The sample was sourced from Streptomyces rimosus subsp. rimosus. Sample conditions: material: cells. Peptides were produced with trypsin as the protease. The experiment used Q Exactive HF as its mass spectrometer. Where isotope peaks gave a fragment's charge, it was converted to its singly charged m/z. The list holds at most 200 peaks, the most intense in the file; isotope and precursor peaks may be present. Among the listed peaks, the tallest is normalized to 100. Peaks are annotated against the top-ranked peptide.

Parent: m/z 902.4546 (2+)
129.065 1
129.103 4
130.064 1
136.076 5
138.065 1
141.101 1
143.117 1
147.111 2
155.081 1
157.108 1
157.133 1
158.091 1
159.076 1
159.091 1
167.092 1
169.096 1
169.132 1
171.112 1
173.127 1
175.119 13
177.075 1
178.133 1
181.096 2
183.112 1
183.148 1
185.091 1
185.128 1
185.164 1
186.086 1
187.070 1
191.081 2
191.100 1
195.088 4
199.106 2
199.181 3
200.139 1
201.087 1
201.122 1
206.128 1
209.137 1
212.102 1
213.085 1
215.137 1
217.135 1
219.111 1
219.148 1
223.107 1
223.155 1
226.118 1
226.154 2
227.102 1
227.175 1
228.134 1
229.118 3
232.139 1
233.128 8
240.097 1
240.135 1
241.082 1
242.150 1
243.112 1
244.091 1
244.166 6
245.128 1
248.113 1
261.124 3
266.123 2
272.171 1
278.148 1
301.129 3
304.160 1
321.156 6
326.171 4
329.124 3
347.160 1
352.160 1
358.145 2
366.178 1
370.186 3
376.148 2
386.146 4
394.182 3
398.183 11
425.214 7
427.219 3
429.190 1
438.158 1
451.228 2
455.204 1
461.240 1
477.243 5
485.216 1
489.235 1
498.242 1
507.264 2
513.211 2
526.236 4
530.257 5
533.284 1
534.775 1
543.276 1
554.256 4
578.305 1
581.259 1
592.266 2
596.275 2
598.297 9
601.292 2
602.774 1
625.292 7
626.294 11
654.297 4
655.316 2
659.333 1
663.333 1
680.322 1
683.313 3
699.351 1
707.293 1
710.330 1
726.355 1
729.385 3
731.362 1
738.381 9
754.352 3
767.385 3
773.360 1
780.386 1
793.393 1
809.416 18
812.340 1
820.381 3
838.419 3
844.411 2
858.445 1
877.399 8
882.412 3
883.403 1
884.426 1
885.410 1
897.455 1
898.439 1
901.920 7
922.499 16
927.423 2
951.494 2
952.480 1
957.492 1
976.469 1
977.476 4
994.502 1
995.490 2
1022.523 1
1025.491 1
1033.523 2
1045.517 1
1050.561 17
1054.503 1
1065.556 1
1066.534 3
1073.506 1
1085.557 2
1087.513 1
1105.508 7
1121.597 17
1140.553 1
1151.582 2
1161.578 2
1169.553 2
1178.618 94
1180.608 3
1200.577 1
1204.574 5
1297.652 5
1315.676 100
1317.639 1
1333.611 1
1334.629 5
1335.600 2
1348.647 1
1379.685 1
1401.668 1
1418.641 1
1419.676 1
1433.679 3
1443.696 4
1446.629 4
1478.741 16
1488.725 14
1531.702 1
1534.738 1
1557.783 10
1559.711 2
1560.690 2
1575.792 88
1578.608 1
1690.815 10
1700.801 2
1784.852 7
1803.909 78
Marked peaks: y1 +R 175.119; y3 +SY 425.214; y4 +E 554.256; y5 +A 625.292; y6 +L 738.381; y7 +A 809.416; y8 +L 922.499; y9 +Q 1050.561; y10 +A 1121.597; y11 +G 1178.618; y12 +H 1315.676; y13 +Y 1478.741; y14 +P 1575.792; y15 +D 1690.815; b2 +LD 229.118; b3 +P 326.171; b4 +Y 489.235; b5 +H 626.294; b6 +G 683.313; b7 +A 754.352; b8 +Q 882.412; b9 +L 995.490; b10 +A 1066.534; b13 +LAE 1379.685; y1-H2O 157.108; y1-NH3 158.091; y2-NH3 321.156; y9-NH3 1033.523; y13-NH3^2 731.362; y14-H2O 1557.783; b9-H2O 977.476; a2 201.122; a4 461.240; a5 598.297; a6 655.316; a7 726.355; precursor 1803.909; internal GA 129.065; internal LA-CO 157.133; internal HG-CO 167.092; internal DP-CO 185.091; internal LA 185.128; internal HG 195.088; internal AE 201.087; internal DP 213.085; internal PY-CO 233.128; internal QL 242.150; internal PY 261.124; internal HGA 266.123; internal YH 301.129; internal DPY 376.148; internal HGAQ 394.182; internal PYH 398.183; internal YHGA 429.190; internal PYHG 455.204; internal DPYH 513.211; internal PYHGAQ 654.297; immonium Y 136.076
Match: LDPYHGAQLALAESYR
Confidence: 99%
PTMs: none
Calculated monoisotopic mass: 1802.8951 Da
Mass error: -0.3 ppm
Share of listed intensity explained: 71%
Bond coverage: 14 of 15
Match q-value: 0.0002
Protein match: Phosphoribosylformylglycinamidine synthase subunit PurL (purL, A0ABY3Z3V4)
Location: 481-496
Protein's organism: Streptomyces rimosus
Observed mass: 1802.895 Da
Residues the ladder does not order: S14-Y15